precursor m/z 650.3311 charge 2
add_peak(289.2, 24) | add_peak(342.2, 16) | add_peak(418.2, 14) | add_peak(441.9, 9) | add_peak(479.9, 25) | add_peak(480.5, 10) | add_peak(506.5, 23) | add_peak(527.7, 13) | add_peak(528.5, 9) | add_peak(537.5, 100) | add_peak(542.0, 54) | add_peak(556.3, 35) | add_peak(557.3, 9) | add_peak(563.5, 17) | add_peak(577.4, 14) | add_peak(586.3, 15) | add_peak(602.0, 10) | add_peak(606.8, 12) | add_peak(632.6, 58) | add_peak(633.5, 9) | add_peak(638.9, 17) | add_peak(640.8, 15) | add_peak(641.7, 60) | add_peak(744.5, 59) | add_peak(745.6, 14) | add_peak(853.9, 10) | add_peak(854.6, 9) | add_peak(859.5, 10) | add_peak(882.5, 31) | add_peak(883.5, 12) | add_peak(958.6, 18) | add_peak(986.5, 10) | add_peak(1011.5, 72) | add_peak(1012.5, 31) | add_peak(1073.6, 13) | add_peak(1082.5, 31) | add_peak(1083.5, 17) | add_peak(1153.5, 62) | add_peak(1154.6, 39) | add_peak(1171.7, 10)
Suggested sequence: PEDVDRAVEAAK
Assignment confidence: near certain
Modifications: none
Theoretical neutral mass: 1298.6466 Da
Cleavage: one end was not made by the enzyme
Order taken from the database: R6-V8
Peak annotations:
* 289.2 = y3
* 342.2 = b3
* 418.2 = y4
* 441.9 = b8^2
* 479.9 = y9^2
* 506.5 = b9^2
* 537.5 = y10^2
* 542.0 = b10^2
* 556.3 = b5
* 557.3 = b5 iso1
* 577.4 = b11^2
* 602.0 = y11^2
* 641.7 = parent-H2O^2
* 744.5 = y7
* 745.6 = y7 iso1
* 859.5 = y8
* 882.5 = b8
* 883.5 = b8 iso1
* 958.6 = y9
* 1011.5 = b9
* 1012.5 = b9 iso1
* 1073.6 = y10
* 1082.5 = b10
* 1083.5 = b10 iso1
* 1153.5 = b11
* 1154.6 = b11 iso1

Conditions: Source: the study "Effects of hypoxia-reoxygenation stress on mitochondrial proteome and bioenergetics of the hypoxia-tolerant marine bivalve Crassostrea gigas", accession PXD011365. The analysed material came from Magallana gigas. Sample details: material: gill mitochondria. Digested with trypsin. Dissociation method: CID. Low-resolution MS/MS; allow 0.5 m/z on fragment masses.